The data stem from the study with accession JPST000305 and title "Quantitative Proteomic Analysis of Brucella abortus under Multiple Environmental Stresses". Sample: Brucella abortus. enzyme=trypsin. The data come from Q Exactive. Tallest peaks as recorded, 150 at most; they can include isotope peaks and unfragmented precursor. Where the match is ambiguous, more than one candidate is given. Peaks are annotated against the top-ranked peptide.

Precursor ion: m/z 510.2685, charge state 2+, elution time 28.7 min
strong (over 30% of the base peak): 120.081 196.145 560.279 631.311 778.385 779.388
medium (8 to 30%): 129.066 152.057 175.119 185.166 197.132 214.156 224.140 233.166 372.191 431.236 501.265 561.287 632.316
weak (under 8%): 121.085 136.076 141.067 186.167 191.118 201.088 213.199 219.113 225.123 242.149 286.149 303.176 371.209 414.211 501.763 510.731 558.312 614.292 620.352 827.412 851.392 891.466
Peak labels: 175.119 y1, 303.176 y2, 431.236 y3, 560.279 y4, 631.311 y5, 778.385 y6, 891.466 y7, 242.149 b2, 286.149 y2-NH3, 414.211 y3-NH3, 614.292 y5-NH3, 224.140 b2-H2O, 225.123 b2-NH3, 371.209 b3-H2O, 372.191 b3-NH3, 827.412 b7-H2O, 214.156 a2, 501.265 p-H2O++, 191.118 int(FA-CO), 201.088 int(AE), 219.113 int(FA), 120.081 F immonium, 121.085 F immonium iso1, 501.763 p-H2O++ iso1, 561.287 y4 iso1, 632.316 y5 iso1, 779.388 y6 iso1
Top candidate: QLFAEQQR (0.99)
Chemical formula: C44H70N14O14
Precursor error: +2.8 ppm
Source protein: Glycosyl transferase, group 2 family protein (BruAb1_0945, Q57DH5)